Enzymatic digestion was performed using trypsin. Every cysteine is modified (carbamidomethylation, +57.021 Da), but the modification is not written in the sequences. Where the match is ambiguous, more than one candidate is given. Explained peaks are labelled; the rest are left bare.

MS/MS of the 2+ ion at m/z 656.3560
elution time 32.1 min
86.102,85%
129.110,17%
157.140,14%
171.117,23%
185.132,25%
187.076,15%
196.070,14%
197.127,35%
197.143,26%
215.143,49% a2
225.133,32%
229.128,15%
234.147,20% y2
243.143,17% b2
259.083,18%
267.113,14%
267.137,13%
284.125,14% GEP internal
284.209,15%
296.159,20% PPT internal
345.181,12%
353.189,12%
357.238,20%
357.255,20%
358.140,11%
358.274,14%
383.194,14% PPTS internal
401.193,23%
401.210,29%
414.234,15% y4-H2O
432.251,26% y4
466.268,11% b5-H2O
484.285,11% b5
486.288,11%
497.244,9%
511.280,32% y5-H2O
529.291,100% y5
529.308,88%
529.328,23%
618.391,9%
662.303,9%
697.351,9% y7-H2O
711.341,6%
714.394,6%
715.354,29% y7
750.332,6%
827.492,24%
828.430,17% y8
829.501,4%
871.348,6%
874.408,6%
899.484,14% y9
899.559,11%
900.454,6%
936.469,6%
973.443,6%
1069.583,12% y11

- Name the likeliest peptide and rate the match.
  EIGLALGEPPTSK
Posterior probability: 99%

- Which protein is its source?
  Flagellum-specific ATP synthase (fliI, O07025, Helicobacter pylori), residues 264 to 276.